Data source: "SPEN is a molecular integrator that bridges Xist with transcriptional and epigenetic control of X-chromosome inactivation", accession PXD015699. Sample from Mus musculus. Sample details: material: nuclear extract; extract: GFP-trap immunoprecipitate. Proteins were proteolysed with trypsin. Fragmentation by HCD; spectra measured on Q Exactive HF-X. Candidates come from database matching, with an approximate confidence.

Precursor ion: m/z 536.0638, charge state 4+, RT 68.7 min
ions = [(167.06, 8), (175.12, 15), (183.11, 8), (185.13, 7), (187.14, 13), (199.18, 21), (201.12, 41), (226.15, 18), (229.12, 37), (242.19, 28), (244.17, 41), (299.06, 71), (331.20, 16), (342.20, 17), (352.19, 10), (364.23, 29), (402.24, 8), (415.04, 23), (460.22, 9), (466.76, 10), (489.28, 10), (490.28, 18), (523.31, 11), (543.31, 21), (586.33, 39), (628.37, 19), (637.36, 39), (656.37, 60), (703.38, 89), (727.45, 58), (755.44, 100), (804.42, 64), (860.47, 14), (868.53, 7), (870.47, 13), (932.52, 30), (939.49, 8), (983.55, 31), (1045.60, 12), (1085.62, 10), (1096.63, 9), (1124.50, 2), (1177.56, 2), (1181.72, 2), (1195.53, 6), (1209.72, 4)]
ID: ILREGSVLDILKTPGFASPK (near certain)
PTMs: none
Theoretical neutral mass: 2140.2256 Da
Error: +0.2 ppm
Bond coverage: 11 of 19
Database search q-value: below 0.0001
Protein's organism: Mus musculus
Observed mass: 2140.226 Da
Fragment matches: 199.18 (a2) | 201.12 (internal-LD-CO) | 226.15 (y2-H2O) | 229.12 (internal-LD) | 242.19 (internal-LK) | 244.17 (y2) | 331.20 (y3) | 342.20 (internal-LDI) | 352.19 (y7^2) | 402.24 (y4) | 460.22 (internal-PGFAS) | 466.76 (y9^2) | 523.31 (y10^2) | 637.36 (y12^2) | 656.37 (b6) | 703.38 (y7) | 727.45 (a7) | 755.44 (b7) | 804.42 (y8) | 868.53 (b8) | 932.52 (y9) | 983.55 (b9) | 1045.60 (y10) | 1096.63 (b10) | 1181.72 (a11) | 1209.72 (b11)